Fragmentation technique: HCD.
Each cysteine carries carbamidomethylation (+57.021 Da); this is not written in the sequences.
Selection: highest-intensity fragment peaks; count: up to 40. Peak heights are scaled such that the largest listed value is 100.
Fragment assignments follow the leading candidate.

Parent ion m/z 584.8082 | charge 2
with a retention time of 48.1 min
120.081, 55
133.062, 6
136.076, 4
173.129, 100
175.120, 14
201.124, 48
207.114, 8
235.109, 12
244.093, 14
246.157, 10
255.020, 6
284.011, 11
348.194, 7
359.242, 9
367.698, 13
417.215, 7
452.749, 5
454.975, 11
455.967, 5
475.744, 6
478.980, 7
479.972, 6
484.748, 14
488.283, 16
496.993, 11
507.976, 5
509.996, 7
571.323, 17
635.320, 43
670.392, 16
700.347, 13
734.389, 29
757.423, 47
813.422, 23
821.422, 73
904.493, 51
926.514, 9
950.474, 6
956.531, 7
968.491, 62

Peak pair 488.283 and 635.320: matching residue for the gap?
Observed 147.037, residue mass 147.035, matched to methionine (M) with oxidation.

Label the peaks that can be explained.
y1 +R 175.12
y2 +A 246.16
y3 +L 359.24
y4 +E 488.28
y5 +M[Oxidation] 635.32
y6 +V 734.39
y6++ 367.70
y7 +S 821.42
y8 +F 968.49
y8++ 484.75
b2 +SL 201.12
b3 +F 348.19
y5-CH4SO 571.32
y6-CH4SO 670.39
y7-CH4SO 757.42
y8-CH4SO 904.49
y8-H2O 950.47
y8-CH4SO++ 452.75
y8-H2O++ 475.74
b4-H2O 417.22
a2 173.13
internal FS-CO 207.11
internal FS 235.11
immonium F 120.08

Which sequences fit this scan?
#1 SLFSVM[Oxidation]ELAR 99%